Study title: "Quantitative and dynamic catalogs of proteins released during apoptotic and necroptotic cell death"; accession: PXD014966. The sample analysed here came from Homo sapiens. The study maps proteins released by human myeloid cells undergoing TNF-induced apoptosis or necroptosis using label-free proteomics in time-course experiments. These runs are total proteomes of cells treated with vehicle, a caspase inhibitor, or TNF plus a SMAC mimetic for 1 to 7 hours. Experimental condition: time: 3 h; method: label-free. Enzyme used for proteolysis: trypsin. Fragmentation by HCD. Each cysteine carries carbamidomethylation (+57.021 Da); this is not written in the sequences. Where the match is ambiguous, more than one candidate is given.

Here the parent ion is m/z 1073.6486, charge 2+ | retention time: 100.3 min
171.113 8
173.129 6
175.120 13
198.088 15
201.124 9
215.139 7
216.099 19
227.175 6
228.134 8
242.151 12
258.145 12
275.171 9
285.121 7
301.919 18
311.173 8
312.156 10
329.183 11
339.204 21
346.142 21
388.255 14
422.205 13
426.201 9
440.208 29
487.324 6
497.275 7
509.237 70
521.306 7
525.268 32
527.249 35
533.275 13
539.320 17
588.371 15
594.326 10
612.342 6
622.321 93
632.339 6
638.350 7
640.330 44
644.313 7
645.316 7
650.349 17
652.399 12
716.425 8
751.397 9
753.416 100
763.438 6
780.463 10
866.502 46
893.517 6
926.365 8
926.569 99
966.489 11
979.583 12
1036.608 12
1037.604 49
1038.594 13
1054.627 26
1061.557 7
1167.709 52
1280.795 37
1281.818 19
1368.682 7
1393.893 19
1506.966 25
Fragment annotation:
| m/z | ion |
|---|---|
| 275.17 | y2+ |
| 388.26 | y3+ |
| 487.32 | y4+ |
| 588.37 | y5+ |
| 716.43 | y6+ |
| 926.57 | y8+ |
| 1054.63 | y9+ |
| 1167.71 | y10+ |
| 1280.80 | y11+ |
| 1393.89 | y12+ |
| 1506.97 | y13+ |
| 312.16 | b3+ |
| 527.25 | b5+ |
| 640.33 | b6+ |
| 753.42 | b7+ |
| 866.50 | b8+ |
| 979.58 | b9+ |
| 258.15 | y2-NH3+ |
| 1036.61 | y9-H2O+ |
| 1037.60 | y9-NH3+ |
| 422.21 | b4-H2O+ |
| 509.24 | b5-H2O+ |
| 622.32 | b6-H2O+ |
| 173.13 | internal-IS-CO |
| 198.09 | internal-SQ-H2O |
| 201.12 | internal-IS |
| 216.10 | internal-SQ |
| 227.18 | internal-IL |
| 242.15 | internal-LQ |
| 311.17 | internal-ISQ-H2O |
| 329.18 | internal-ISQ |
| 339.20 | internal-LQP |
| 539.32 | internal-PLQTV |
| 652.40 | internal-PLQTVI |
Likeliest peptide: (pyro)-QISQSILLLLQPLQTVIQK (secure)
Calculated mass: 2145.2773 Da
Precursor mass error: +2.5 ppm
Intensity explained: 74%
Bond coverage: 13 of 18
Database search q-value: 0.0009
Measured neutral mass: 2145.283 Da
Order not shown by the fragments: Q1-S3, Q4-S5, P12-L13, Q18-K19